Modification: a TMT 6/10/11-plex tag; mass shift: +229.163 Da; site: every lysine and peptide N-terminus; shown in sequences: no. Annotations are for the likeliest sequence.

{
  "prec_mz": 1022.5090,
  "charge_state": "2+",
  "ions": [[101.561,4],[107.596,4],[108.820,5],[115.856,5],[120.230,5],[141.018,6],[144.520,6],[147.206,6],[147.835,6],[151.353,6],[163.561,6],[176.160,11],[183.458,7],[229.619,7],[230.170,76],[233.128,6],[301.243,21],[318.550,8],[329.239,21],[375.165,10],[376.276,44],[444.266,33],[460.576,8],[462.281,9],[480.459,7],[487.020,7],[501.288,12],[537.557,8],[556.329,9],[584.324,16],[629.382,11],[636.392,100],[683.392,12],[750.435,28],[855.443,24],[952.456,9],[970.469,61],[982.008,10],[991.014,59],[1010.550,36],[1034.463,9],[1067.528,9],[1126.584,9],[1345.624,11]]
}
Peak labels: y1 = 376.276 | y3 = 636.392 | y4 = 750.435 | y6 = 1010.550 | b1 = 329.239 | b2 = 444.266 | b3 = 501.288 | b8 = 1034.463 | b4-CH4SO = 584.324 | b5-CH4SO = 683.392 | b7-CH4SO = 855.443 | b8-CH4SO = 970.469 | b9-CH4SO = 1067.528 | a1 = 301.243 | internal PYN = 375.165 | whole tag = 230.170
Matches: {"VDGM[+15.9949]VGDDPYNPYK": "99%"}
Calculated monoisotopic mass: 2043.0025 Da | Share of listed intensity explained: 67% | Bonds covered: 7 of 13 | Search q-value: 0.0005 | Source protein: Lysyl oxidase homolog (LOX, A0A8C0Q980) | Organism: Canis lupus

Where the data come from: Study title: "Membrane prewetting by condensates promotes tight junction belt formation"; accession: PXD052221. The sample comes from Canis lupus familiaris. Conditions of this sample: strain: MDCK-II. Cleaved with trypsin. Mass spectrometer: Orbitrap Fusion Lumos.